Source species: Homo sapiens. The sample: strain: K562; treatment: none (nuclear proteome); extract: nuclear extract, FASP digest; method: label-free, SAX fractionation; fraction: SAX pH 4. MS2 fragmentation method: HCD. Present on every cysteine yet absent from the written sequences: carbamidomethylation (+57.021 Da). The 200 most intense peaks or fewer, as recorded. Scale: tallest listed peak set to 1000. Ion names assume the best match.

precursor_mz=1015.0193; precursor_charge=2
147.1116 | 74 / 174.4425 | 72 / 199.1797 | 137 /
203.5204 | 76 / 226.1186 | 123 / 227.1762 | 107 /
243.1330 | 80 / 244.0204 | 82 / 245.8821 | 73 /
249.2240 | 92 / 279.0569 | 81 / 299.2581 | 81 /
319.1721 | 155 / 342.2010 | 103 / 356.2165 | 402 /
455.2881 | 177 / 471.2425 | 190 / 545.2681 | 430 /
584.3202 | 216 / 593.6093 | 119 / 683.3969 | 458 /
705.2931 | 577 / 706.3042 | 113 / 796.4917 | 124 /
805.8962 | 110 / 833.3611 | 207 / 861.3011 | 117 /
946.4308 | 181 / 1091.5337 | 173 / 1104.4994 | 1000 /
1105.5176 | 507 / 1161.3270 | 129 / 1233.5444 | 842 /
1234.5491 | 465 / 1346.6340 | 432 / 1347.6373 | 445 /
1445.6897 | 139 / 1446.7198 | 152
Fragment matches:
mz,ion
199.1797,a2
227.1762,b2
243.1330,internal LE
319.1721,y3
342.2010,internal LEV
356.2165,b3
455.2881,b4
471.2425,internal LEVE
545.2681,y5
584.3202,b5
683.3969,b6
705.2931,y6
796.4917,b7
833.3611,y7
946.4308,y8
1104.4994,y10
1233.5444,y11
1234.5491,y11 isotope
1346.6340,y12
1347.6373,y12 isotope
1445.6897,y13
Peptide matches:
1) LLEVEVIEGTLQCPESGR: secure, 99%
Mass error: +2.1 ppm | Bonds covered: 12 of 17 | Source protein: Multifunctional methyltransferase subunit TRM112-like protein (TRMT112, Q9UI30) | Protein's organism: Homo sapiens | Observed mass: 2028.024 Da | Order not shown by the fragments: G9-T10, P14-E15, S16-R18